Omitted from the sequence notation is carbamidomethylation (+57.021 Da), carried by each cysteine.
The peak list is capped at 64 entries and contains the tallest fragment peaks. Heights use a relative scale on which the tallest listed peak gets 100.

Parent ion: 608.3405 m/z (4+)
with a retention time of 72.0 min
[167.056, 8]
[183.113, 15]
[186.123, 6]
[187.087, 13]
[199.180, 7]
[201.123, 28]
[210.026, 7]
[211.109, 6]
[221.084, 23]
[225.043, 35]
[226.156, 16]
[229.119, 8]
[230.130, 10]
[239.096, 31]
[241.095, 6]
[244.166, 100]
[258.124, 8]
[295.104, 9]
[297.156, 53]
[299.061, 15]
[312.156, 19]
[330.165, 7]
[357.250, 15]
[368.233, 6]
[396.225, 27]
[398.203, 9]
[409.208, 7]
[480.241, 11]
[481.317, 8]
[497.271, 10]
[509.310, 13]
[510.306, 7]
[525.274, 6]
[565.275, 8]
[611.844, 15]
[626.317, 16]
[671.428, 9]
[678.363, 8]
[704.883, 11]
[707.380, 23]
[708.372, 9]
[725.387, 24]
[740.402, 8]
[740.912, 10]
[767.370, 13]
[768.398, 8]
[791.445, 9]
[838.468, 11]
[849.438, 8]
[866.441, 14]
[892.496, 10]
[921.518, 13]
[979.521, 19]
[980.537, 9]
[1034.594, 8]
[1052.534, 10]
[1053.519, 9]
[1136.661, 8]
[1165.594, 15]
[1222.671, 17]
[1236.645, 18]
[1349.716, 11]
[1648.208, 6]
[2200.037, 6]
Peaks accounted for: 244.166 (y2) | 357.250 (y3) | 921.518 (y8) | 1034.594 (y9) | 1222.671 (y11) | 611.844 (y11++) | 704.883 (y12++) | 740.402 (y13++) | 229.119 (b2) | 330.165 (b3) | 626.317 (b6) | 725.387 (b7) | 838.468 (b8) | 226.156 (y2-H2O) | 211.109 (b2-H2O) | 312.156 (b3-H2O) | 409.208 (b4-H2O) | 480.241 (b5-H2O) | 707.380 (b7-H2O) | 201.123 (a2) | 297.156 (internal PAQ) | 396.225 (internal PAQV) | 398.203 (internal TPAQ) | 509.310 (internal PAQVI)
Top hit: EVTPAQVILAWSTLDNHVVIPK 99%
Theoretical neutral mass: 2429.3318 Da
Intensity explained: 51%
Bonds covered: 12 of 21
Protein's organism: Gibberella zeae

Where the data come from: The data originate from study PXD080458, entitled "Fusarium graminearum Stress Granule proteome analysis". The analysed material came from Fusarium graminearum. The study characterises heat shock-induced stress granule-like structures in the wheat pathogen Fusarium graminearum, using purification followed by RNA-seq and proteomics. Proteins in the stress granule-enriched fraction were compared with whole-cell lysate under heat shock to find putative stress granule components, such as the mRNA export factor FgYra1. The protease used was trypsin. Instrument = Q Exactive.